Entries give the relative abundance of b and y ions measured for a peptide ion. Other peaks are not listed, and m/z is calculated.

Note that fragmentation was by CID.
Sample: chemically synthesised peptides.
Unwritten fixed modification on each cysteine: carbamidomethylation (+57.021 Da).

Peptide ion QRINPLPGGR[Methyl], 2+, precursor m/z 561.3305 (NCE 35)
189.135  16 = y1
246.156  2 = y2
285.167  25 = b2
303.178  12 = y3
305.687  3 = y6++
361.719  2 = b6++
362.709  3 = y7++
398.251  5 = b3
400.230  82 = y4
410.245  3 = b7++
438.756  2 = b8++
467.267  8 = b9++
497.301  17 = y9++
512.294  26 = b4
513.314  13 = y5
609.347  3 = b5
610.367  89 = y6
722.431  100 = b6
724.410  47 = y7
819.484  3 = b7
837.494  86 = y8
876.505  5 = b8
933.526  48 = b9

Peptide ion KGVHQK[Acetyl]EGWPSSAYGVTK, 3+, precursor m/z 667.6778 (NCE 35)
360.711  1 = b6++
404.250  1 = y4
422.251  3 = b4
425.233  4 = b7++
453.743  4 = b8++
455.237  31 = y9++
546.783  100 = b9++
548.277  4 = y10++
550.310  1 = b5
567.314  3 = y5
595.309  8 = b10++
638.351  5 = y6
717.860  2 = b13++
720.415  1 = b6
725.383  6 = y7
726.362  3 = y13++
790.391  2 = y14++
799.392  2 = b14++
812.415  8 = y8
849.458  2 = b7
858.921  2 = y15++
877.436  2 = b16++
906.479  3 = b8
909.468  58 = y9
927.960  1 = b17++
936.966  2 = y17++
1092.558  20 = b9
1095.547  1 = y10
1152.568  2 = y11

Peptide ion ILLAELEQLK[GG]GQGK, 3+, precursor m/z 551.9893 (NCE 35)
227.175  7 = b2
340.259  1 = b3
389.214  3 = y4
622.336  4 = y10++
631.352  1 = y5
657.854  12 = y11++
714.396  100 = y12++
770.938  6 = y13++

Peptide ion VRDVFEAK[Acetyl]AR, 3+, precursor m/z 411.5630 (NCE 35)
175.119  8 = y1
208.634  6 = y3++
235.640  2 = b4++
244.153  29 = y4++
246.156  38 = y2
256.177  1 = b2
308.674  47 = y5++
309.174  6 = b5++
371.204  1 = b3
373.695  100 = b6++
382.208  9 = y6++
416.262  17 = y3
470.272  30 = b4
487.299  93 = y4
489.256  1 = y8++
494.267  53 = b8++
529.785  9 = b9++
616.341  34 = y5
617.341  35 = b5
746.383  16 = b6
817.420  3 = b7

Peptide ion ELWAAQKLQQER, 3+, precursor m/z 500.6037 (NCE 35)
175.119  3 = y1
243.134  7 = b2
280.643  4 = y4++
304.162  4 = y2
337.185  4 = y5++
401.233  67 = y6++
414.224  11 = b7++
429.213  6 = b3
432.220  16 = y3
465.262  87 = y7++
470.766  5 = b8++
500.780  2 = y8++
536.299  100 = y9++
560.279  39 = y4
629.339  65 = y10++
673.363  17 = y5
685.881  1 = y11++
801.458  8 = y6
827.441  1 = b7

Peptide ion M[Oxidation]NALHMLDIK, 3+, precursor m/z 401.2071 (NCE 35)
147.113  4 = y1
244.658  2 = y4++
260.197  92 = y2
262.086  5 = b2
292.136  4 = b5++
310.178  2 = y5++
333.123  4 = b3
357.657  3 = b6++
375.224  4 = y3
378.707  6 = y6++
414.199  2 = b7++
435.249  11 = y7++
446.207  2 = b4
470.768  11 = y8++
471.712  100 = b8++
488.308  4 = y4
527.789  6 = y9++
528.254  5 = b9++
583.266  2 = b5
619.348  3 = y5
714.306  1 = b6

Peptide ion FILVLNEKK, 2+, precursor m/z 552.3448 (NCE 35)
261.160  43 = b2
275.208  14 = y2
374.244  28 = b3
404.250  3 = y3
422.269  40 = y7++
473.312  17 = b4
478.811  15 = y8++
518.293  21 = y4
586.396  7 = b5
631.377  52 = y5
700.439  3 = b6
730.446  46 = y6
829.482  12 = b7
843.530  100 = y7
956.614  4 = y8
957.577  9 = b8

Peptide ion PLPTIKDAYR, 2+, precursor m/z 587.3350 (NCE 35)
211.144  2 = b2
409.219  6 = y3
433.740  1 = y7++
482.267  100 = y8++
522.329  2 = b5
524.246  5 = y4
538.809  4 = y9++
652.341  6 = y5
765.425  6 = y6
866.473  2 = y7
963.526  20 = y8

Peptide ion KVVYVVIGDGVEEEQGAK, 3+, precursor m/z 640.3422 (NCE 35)
218.150  1 = y2
275.171  12 = y3
327.239  4 = b3
344.723  1 = b6++
395.682  10 = y7++
401.265  8 = b7++
403.230  9 = y4
429.776  3 = b8++
445.217  6 = y8++
473.727  5 = y9++
487.289  3 = b9++
490.302  5 = b4
515.800  22 = b10++
531.241  7 = y10++
532.273  15 = y5
559.752  26 = y11++
565.334  37 = b11++
589.371  19 = b5
616.294  17 = y12++
629.856  32 = b12++
661.315  34 = y6
665.828  12 = y13++
688.439  27 = b6
694.377  16 = b13++
715.362  4 = y14++
758.898  17 = b14++
790.358  100 = y7
796.894  3 = y15++
801.523  21 = b7
822.928  31 = b15++
846.428  6 = y16++
851.438  11 = b16++
858.545  4 = b8
886.957  96 = b17++
889.426  7 = y8
895.962  3 = y17++
946.448  5 = y9
973.572  6 = b9
1030.593  23 = b10
1061.475  4 = y10
1118.496  7 = y11
1129.662  8 = b11

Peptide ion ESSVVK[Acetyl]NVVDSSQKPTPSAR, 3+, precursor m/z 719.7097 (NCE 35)
266.148  1 = y5++
304.114  3 = b3
314.674  2 = y6++
336.682  1 = b6++
378.722  3 = y7++
403.182  1 = b4
430.241  4 = y4
442.751  3 = y8++
443.237  4 = b8++
486.267  18 = y9++
492.772  3 = b9++
502.251  4 = b5
529.783  9 = y10++
531.289  7 = y5
550.285  1 = b10++
587.297  21 = y11++
593.801  5 = b11++
628.341  26 = y6
636.831  31 = y12++
672.356  6 = b6
686.365  29 = y13++
701.346  36 = b13++
743.386  85 = y14++
756.436  7 = y7
765.394  3 = b14++
786.399  2 = b7
813.920  1 = b15++
828.439  100 = y15++
864.444  4 = b16++
877.973  78 = y16++
884.495  1 = y8
885.468  6 = b8
912.971  2 = b17++
927.508  14 = y17++
956.487  4 = b18++
971.024  16 = y18++
984.536  7 = b9
992.005  9 = b19++
1014.540  2 = y19++
1058.559  1 = y10
1099.563  2 = b10
1173.586  2 = y11
1186.595  4 = b11
1273.627  2 = b12
1401.686  1 = b13

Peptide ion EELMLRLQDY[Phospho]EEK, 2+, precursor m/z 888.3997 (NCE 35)
276.155  5 = y2
386.705  3 = b6++
405.198  2 = y3
580.753  2 = y8++
637.295  4 = y9++
648.228  100 = y4
702.815  11 = y10++
759.357  24 = y11++
763.255  9 = y5
772.402  9 = b6
815.347  6 = b12++
823.878  5 = y12++
1004.397  8 = y7
1013.545  9 = b8
1128.572  56 = b9
1160.498  4 = y8
1273.582  4 = y9
1371.601  2 = b10
1404.623  1 = y10
1500.644  6 = b11
1629.687  6 = b12

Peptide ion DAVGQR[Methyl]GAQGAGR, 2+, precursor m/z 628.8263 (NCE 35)
343.161  1 = b4
360.199  2 = y4
385.201  1 = b8++
471.220  1 = b5
477.741  1 = b10++
486.260  1 = y10++
488.258  1 = y5
535.794  2 = y11++
559.295  2 = y6
571.313  100 = y12++
616.316  10 = y7
769.395  3 = b8
897.454  3 = b9
954.475  4 = b10
1025.512  2 = b11
1082.534  2 = b12

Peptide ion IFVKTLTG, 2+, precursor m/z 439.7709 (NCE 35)
177.087  3 = y2
261.160  44 = b2
360.228  6 = b3
383.229  2 = y7++
402.255  12 = b7++
519.314  12 = y5
618.382  100 = y6
702.455  5 = b6
765.451  10 = y7
803.503  1 = b7

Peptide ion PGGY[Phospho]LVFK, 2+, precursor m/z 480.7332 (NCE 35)
147.113  13 = y1
155.081  5 = b2
212.103  3 = b3
294.181  53 = y2
375.185  4 = y5++
393.250  11 = y3
403.696  2 = y6++
432.207  5 = y7++
455.133  33 = b4
506.334  5 = y4
568.217  30 = b5
667.285  93 = b6
749.363  4 = y5
806.385  40 = y6
814.354  54 = b7
863.406  100 = y7